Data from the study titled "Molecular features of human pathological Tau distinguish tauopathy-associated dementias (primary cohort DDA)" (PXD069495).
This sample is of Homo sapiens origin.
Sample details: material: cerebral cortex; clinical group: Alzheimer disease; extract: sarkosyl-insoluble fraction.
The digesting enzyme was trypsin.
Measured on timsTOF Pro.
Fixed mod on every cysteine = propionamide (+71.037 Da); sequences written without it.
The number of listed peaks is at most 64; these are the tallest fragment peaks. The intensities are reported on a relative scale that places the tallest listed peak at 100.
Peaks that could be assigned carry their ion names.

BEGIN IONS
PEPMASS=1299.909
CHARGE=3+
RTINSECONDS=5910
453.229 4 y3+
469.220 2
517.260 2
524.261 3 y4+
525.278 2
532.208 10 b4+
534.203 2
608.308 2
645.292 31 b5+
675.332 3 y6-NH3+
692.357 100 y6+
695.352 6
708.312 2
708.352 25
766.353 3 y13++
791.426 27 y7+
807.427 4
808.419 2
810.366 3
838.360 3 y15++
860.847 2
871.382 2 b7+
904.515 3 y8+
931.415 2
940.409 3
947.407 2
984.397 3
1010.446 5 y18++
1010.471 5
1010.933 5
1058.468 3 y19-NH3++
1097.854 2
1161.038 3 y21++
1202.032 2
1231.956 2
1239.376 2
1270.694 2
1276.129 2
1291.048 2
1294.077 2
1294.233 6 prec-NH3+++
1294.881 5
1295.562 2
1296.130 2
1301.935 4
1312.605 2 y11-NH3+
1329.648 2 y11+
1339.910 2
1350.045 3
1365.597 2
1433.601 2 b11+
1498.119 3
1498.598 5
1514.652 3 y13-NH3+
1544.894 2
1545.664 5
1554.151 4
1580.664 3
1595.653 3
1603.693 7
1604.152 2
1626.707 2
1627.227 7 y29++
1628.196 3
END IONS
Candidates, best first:
1) CVEELPEWNFDGSSTLQSEGSN[Deamidated]SDM[Oxidation]YLVPAAMFR (confidence 70%)
2) CVEELPEWNFDGSSTLQ[Deamidated]SEGSNSDM[Oxidation]YLVPAAMFR (confidence 5%)
The doubt is over which residue is modified.
Precursor neutral mass: 3896.705 Da